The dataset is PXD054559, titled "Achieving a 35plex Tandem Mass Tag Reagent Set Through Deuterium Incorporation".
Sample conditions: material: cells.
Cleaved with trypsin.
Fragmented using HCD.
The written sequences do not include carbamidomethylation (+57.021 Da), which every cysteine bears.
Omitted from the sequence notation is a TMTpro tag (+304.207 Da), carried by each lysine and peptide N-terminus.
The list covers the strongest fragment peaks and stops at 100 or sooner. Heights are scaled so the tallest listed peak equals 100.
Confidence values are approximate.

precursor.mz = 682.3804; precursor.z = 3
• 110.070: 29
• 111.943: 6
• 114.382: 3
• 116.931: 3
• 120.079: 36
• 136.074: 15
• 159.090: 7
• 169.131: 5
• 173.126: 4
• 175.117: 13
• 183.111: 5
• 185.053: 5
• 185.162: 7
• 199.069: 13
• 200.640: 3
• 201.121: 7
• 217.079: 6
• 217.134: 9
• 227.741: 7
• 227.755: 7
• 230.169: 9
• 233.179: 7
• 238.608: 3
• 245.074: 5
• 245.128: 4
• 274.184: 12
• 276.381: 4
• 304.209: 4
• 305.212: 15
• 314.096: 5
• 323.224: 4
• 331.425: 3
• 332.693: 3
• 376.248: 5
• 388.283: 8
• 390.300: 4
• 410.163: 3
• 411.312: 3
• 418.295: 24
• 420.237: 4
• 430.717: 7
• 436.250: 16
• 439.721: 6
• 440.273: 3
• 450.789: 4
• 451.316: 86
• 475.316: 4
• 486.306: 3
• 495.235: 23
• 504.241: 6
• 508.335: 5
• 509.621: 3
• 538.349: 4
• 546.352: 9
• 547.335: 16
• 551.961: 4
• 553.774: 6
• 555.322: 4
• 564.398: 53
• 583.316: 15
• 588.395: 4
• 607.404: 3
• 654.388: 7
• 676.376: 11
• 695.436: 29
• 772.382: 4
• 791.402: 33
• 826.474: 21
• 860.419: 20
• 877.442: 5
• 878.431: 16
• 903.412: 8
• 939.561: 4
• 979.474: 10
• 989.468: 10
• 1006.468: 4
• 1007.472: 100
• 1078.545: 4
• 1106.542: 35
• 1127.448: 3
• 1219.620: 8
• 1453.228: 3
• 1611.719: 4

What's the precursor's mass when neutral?
2044.119 Da, i.e. (m/z − 1.00728) × 3.

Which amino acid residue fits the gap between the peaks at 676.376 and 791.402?
Observed 115.026, residue mass 115.027, matched to aspartate (D).

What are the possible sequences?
{"IEEDSEVLMMIK": "99%"}

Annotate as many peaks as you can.
b6 = 1007.47 | y1 = 451.32 | y2 = 564.40 | b7 = 1106.54 | b4 = 791.40 | y3 = 695.44 | b1 = 418.30 | y4 = 826.47 | b5-H2O = 860.42 | b5 = 878.43 | b2 = 547.34 | tag ion = 305.21 | int. SE-H2O = 199.07 | b3 = 676.38 | b6-H2O = 989.47 | a6 = 979.47 | int. LM-CO = 217.13 | b8 = 1219.62 | int. SE = 217.08 | int. ED = 245.07 | a7 = 1078.55 | y5 = 939.56 | a1 = 390.30 | int. LM = 245.13

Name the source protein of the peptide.
Protein CutA (CUTA, O60888), residues 113 to 124.

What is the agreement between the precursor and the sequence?
The calculated m/z comes out at 682.3767, for an error of +5.5 ppm.

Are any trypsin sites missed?
None.

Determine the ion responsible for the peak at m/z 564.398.
At m/z 564.398: y2, corresponding to the last 2 residues (IK), charge 1+.